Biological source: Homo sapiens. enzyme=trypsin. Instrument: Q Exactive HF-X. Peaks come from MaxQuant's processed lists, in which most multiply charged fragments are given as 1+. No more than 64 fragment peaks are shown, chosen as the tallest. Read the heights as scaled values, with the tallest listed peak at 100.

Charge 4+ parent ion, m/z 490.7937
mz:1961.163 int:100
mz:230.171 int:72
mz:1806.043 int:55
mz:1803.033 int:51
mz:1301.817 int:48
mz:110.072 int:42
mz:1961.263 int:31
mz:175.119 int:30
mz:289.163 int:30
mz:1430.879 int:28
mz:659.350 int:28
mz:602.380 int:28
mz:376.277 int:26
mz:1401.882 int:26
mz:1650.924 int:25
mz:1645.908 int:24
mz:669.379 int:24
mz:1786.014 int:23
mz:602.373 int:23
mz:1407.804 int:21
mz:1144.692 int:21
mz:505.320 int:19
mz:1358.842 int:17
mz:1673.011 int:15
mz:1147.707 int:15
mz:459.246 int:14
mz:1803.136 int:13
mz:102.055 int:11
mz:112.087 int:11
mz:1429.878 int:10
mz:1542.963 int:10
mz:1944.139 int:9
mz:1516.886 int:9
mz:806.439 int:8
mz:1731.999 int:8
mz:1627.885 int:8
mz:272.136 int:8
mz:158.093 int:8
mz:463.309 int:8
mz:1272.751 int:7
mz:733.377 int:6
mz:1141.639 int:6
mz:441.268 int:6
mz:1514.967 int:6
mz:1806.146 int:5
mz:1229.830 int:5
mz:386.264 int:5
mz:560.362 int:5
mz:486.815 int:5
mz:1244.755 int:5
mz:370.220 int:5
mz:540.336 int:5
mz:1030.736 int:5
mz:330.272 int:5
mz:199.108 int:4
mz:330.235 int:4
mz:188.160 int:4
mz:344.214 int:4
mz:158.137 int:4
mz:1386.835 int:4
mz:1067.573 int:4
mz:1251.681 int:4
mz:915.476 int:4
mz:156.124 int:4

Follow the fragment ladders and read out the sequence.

Precursor m/z 490.7937, charge 4+, neutral mass 1959.146 Da.

y ladder, starting at 19.018 for water plus a proton, read from the C-terminus:
y1 175.119: +156.101 = R
y2 289.163: +114.044 = N
y? 659.350: +370.187 = a gap of unknown composition
From the last y ion up to MH+: 1300.80 = a gap of unknown composition

The b ladder begins at 1.007 (a proton) and is read from the N-terminus:
b1 344.214: +343.207 = N with the terminal +229.16
b? 1301.817: +957.603 = a gap of unknown composition
b? 1358.842: +57.025 = G
b? 1429.878: +71.036 = A
b? 1542.963: +113.085 = L/I
Mass difference, last b ion to MH+ minus H2O: 399.18 = a gap of unknown composition

Across the two ladders, b 1542.963 to the complement of y 289.163: 129.03 = E

Result: [TMT6plex]-N[957.603 Da]GALENR, incomplete where a mass is shown. L stands for leucine or isoleucine, which have the same mass.

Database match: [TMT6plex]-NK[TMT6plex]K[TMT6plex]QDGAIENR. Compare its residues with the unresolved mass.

Gap 957.603 -> K[TMT6plex]K[TMT6plex]QD (957.601)
Total: 1959.147 Da calculated, 1959.146 Da from the precursor.

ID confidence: firm
Peak assignments:
102.06  imm. E
112.09  imm. R-NH3
158.09  y1-NH3
175.12  y1
230.17  cleaved tag
272.14  y2-NH3
289.16  y2
344.21  b1
659.35  y6
1030.74  a3
1301.82  b5
1358.84  b6
1401.88  a7
1429.88  b7
1514.97  a8
1542.96  b8